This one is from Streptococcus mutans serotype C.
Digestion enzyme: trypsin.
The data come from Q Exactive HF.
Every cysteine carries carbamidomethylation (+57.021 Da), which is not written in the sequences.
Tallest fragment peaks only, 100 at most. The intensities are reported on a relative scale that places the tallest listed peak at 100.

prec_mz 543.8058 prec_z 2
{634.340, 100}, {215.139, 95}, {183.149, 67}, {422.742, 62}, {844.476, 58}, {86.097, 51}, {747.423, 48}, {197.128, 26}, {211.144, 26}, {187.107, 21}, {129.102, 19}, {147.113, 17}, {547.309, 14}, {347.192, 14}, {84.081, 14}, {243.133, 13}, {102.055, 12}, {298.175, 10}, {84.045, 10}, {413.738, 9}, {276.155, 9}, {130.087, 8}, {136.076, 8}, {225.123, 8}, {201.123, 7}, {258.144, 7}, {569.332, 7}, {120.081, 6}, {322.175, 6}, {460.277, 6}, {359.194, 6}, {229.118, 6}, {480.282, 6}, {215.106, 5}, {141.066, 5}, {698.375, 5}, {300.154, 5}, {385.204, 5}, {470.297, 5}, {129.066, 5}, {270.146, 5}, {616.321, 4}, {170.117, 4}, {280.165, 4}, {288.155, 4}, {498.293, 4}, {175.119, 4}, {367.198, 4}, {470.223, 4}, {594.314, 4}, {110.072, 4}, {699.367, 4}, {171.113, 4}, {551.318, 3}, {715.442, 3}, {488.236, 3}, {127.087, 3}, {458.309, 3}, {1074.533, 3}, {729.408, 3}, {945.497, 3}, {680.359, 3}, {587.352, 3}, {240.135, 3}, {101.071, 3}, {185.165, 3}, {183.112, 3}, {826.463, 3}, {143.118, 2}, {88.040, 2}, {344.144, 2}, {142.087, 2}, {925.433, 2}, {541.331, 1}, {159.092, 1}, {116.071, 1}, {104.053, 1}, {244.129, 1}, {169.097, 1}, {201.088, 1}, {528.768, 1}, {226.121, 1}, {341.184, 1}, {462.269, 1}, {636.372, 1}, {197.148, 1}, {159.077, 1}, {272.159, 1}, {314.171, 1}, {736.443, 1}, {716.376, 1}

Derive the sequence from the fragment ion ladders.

Given a precursor m/z of 543.8058 and a charge of 2+, the neutral mass equals 1085.597 Da.

y series, read from the C-terminus, beginning at water plus a proton (19.018):
y1 147.113: +128.095 = K
y2 276.155: +129.042 = E
y3 347.192: +71.037 = A
y4 460.277: +113.085 = L/I
y5 547.309: +87.032 = S
y6 634.340: +87.031 = S
y7 747.423: +113.083 = L/I
y8 844.476: +97.053 = P
MH+ - last y ion: 242.13 = possibly E + L/I, or K + N (order not shown)

Reading, N- to C-terminus: [gap 242.13]PLSSLAEK (unresolved stretches are given as masses). L stands for leucine or isoleucine, which have the same mass.

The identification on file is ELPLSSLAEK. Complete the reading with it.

Gap 242.13 -> EL (242.127)
Calculated mass 1085.597 Da; observed 1085.597 Da.

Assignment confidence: near certain, 99%
Marked peaks:
* 147.11 = y1
* 276.16 = y2
* 347.19 = y3
* 460.28 = y4
* 547.31 = y5
* 634.34 = y6
* 747.42 = y7
* 844.48 = y8
* 422.74 = y8²⁺
* 243.13 = b2
* 129.10 = y1-H2O
* 130.09 = y1-NH3
* 258.14 = y2-H2O
* 729.41 = y7-H2O
* 826.46 = y8-H2O
* 413.74 = y8-H2O²⁺
* 225.12 = b2-H2O
* 322.18 = b3-H2O
* 102.06 = a1
* 215.14 = a2
* 183.11 = internal LS-H2O
* 183.15 = internal LP-CO
* 201.09 = internal AE
* 201.12 = internal LS
* 211.14 = internal LP
* 270.15 = internal LSS-H2O
* 272.16 = internal SLA
* 280.17 = internal PLS-H2O
* 288.16 = internal LSS
* 298.18 = internal PLS
* 314.17 = internal LAE
* 359.19 = internal SSLA
* 498.29 = internal PLSSL
* 569.33 = internal PLSSLA
* 84.05 = E-H2O immonium
* 84.08 = K-NH3 immonium
* 86.10 = L/I immonium